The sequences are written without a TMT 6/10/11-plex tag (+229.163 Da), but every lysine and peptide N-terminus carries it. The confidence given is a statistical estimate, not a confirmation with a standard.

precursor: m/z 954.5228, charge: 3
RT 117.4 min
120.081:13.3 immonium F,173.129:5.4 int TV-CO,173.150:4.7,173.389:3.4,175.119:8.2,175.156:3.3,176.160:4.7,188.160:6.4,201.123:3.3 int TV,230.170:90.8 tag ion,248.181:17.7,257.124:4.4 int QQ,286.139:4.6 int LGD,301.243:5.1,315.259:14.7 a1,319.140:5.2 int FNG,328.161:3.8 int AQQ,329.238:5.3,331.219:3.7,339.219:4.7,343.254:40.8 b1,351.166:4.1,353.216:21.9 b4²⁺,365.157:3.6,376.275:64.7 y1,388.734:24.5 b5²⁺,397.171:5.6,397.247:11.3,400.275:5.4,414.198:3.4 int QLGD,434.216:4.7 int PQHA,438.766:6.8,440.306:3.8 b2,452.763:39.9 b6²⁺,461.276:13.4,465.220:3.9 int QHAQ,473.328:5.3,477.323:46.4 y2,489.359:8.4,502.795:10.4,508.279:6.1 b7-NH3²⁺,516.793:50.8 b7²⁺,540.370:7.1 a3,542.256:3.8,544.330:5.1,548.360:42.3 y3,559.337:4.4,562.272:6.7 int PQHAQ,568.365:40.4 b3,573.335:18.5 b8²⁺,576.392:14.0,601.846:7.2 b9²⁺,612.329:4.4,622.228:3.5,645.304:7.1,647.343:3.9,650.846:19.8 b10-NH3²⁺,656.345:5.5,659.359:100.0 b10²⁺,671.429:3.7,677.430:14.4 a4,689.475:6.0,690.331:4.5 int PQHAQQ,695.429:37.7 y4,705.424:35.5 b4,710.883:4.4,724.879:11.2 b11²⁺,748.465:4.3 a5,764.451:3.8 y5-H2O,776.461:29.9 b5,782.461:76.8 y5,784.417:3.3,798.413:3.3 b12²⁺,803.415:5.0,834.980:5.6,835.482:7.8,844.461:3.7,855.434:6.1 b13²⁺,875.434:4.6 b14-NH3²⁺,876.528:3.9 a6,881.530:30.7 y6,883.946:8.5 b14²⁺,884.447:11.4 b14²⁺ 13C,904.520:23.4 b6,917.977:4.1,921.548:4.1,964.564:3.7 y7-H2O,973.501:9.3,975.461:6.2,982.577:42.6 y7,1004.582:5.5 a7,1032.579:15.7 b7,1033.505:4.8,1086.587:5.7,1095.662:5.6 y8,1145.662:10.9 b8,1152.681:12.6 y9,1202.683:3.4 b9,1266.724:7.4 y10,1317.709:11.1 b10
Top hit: LPQHAQQLGDMFNGLTVSFATK (firm, 99%)
Precursor error: +5.4 ppm; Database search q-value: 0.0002; Precursor neutral mass: 2860.547 Da; Order not fixed by the main ion series: none

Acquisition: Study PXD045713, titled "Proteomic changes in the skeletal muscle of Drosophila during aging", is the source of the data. Taxonomy: Drosophila melanogaster. The sample: run type: fraction series; strain: w1118; material: thorax (skeletal muscle), male; mixed conditions: age 1 week and 8 weeks; fraction: 15. The sample was digested using trypsin. Tandem mass spectra were obtained on Orbitrap Fusion by means of HCD fragmentation.